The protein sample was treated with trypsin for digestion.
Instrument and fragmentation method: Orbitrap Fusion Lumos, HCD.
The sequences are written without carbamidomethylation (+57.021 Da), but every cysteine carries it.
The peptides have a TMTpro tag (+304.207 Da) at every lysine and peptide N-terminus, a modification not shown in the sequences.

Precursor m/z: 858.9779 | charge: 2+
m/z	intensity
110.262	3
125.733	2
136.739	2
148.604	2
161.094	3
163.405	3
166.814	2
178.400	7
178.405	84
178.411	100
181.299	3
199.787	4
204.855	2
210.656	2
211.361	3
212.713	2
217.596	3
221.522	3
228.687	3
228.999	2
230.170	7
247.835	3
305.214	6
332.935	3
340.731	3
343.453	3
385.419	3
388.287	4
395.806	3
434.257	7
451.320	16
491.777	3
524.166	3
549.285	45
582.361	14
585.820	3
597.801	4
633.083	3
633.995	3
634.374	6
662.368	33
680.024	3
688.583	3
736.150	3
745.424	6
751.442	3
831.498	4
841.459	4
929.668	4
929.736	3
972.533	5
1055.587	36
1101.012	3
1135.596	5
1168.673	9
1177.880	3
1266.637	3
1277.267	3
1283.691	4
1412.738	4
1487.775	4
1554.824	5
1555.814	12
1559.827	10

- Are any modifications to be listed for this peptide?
  No, nothing to report.

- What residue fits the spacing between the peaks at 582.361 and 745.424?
  A residue mass of 163.063, that of tyrosine (Y), matches the observed gap of 163.063.

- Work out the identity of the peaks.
    451.32 y1 +K
  582.36 y2 +M
  745.42 y3 +Y
  1055.59 y6 +PVN
  1168.67 y7 +I
  1283.69 y8 +D
  434.26 b1 +E
  549.29 b2 +D
  662.37 b3 +I
  972.53 b6 +PVN
  1135.60 b7 +Y
  1266.64 b8 +M
  841.46 y4-H2O
  634.37 a3
  305.21 intact tag

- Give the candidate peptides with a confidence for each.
  EDIPVNYMK (almost certain)

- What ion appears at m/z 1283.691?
  The ion observed at m/z 1283.691 is y8. It represents the last 8 residues (DIPVNYMK), charge 1+.

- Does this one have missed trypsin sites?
  None.

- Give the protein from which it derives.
  Beta-hexosaminidase subunit alpha (HEXA, P06865), residues 394 to 402.

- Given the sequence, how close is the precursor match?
  Calculation gives m/z 858.9779, hence an error of -0.1 ppm.